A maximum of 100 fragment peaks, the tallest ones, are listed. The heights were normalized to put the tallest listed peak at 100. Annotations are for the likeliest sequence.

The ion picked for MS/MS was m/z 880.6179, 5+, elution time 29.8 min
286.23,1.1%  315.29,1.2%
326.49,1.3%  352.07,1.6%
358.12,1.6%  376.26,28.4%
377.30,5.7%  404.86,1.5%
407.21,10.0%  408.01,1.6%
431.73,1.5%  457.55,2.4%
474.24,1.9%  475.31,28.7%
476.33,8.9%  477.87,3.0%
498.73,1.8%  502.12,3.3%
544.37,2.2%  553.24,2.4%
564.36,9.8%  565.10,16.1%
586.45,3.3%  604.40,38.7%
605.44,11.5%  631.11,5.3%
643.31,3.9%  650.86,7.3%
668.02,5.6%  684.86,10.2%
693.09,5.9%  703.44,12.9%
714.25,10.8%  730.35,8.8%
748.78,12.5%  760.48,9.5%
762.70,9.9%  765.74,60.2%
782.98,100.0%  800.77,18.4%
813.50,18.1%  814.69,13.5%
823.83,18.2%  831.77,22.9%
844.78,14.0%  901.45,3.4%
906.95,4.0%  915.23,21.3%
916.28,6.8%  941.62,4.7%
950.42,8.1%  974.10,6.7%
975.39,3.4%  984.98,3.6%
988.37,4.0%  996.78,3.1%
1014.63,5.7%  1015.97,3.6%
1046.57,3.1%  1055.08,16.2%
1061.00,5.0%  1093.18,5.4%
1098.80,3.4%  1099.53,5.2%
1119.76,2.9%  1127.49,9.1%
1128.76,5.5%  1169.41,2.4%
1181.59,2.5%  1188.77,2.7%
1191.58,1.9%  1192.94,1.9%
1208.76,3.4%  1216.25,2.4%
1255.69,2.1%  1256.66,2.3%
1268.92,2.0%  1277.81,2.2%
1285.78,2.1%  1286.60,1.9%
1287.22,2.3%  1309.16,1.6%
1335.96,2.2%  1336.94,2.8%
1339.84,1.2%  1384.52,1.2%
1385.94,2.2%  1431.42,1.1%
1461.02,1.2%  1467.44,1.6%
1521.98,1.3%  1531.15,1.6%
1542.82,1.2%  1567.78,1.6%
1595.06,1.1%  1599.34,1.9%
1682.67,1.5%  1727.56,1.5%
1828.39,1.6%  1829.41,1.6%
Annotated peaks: y1 = 376.26, y2 = 475.31, y3 = 604.40, y4 = 703.44, y5 = 760.48, y6 = 941.62, b4 = 643.31, b5 = 714.25, b6 = 813.50, b6++ = 407.21, b9++ = 564.36, b10 = 1255.69, b15++ = 915.23, b21++ = 1256.66, y3-H2O = 586.45, y8-H3PO4++ = 544.37, y19-H3PO4++ = 1188.77, b19++ or b9 = 1127.49, y1 isotope = 377.30, y2 isotope = 476.33, y3 isotope = 605.44
Top candidate: (tmt)-VQGEAVSNIQENTQTPTVQEESEEEEVDET(ph)GVEVK(tmt) [0.65]; (tmt)-VQGEAVSNIQENTQTPTVQEES(ph)EEEEVDETGVEVK(tmt) [0.25]
Protein match: Nascent polypeptide-associated complex subunit alpha (NACA, Q13765); Protein's organism: Homo sapiens

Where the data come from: Sampled organism(s): Homo sapiens. RIPA lysis, FASP trypsin/LysC digestion, TMT10-plex labelling, TiO2 and Fe-NTA phosphopeptide enrichment, basic pH RP fractionation into 18 super-fractions, nanoLC C18, Orbitrap Fusion Lumos SPS-MS3. Sample details: strain: ALL-5 primary acute lymphoblastic leukemia cells; material: cells (G1 phase, elutriated); health: acute lymphoblastic leukemia; medium: Iscove's Modified Dulbecco's Medium with supplements; extract: phosphopeptide enriched (TiO2 and Fe-NTA). Protein digestion was performed with trypsin. The spectra were recorded on Orbitrap Fusion Lumos. Fragment m/z values are accurate only to about 0.5.